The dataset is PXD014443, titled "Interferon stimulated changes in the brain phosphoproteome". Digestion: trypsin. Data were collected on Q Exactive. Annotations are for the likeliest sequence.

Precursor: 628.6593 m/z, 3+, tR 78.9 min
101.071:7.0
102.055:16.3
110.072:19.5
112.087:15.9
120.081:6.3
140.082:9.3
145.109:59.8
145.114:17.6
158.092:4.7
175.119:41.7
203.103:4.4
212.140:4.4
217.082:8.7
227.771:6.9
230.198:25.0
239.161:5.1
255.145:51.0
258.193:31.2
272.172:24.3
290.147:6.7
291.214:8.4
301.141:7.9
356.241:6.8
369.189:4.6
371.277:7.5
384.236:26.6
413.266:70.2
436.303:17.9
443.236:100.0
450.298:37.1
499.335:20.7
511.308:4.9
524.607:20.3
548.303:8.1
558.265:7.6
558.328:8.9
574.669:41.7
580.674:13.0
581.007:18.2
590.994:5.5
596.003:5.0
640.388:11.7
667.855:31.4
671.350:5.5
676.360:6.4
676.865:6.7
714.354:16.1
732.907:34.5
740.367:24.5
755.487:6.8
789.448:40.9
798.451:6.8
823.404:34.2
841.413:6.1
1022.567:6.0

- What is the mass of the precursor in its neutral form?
  Subtract 1.00728 from the m/z and multiply the result by 3: 1882.956 Da.

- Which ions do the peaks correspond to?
  175.119 (y(1) +R), 272.172 (y(2) +P), 443.236 (y(4) +GN), 558.265 (y(5) +D), 671.350 (y(6) +L), 258.193 (b(1) +[iTRAQ4plex]-L), 371.277 (b(2) +L), 499.335 (b(3) +Q), 450.298 (b(5)(2+) +QK[iTRAQ4plex]), 158.092 (y(1)-17), 255.145 (y(2)-17), 369.189 (y(3)-17), 740.367 (y(7)-98), 558.328 (b(7)-98(2+)), 230.198 (a(1)), 596.003 (parent-98(3+)), 676.360 (QQK[iTRAQ4plex]M[Oxidation] internal), 101.071 (immonium Q), 112.087 (immonium R-17), 145.109 (tag ion)

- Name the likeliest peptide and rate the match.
  [iTRAQ4plex]-LLQQK[iTRAQ4plex]M[Oxidation]S[Phospho]LDGNPR - 99%

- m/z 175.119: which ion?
  Ion: y(1). m/z: 175.119. Corresponds to the last residue (R), charge 1+.

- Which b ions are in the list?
  b1, b2, b3 and b5.

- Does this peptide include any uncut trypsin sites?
  1: after K5.

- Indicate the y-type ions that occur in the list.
  y1, y2, y4, y5 and y6.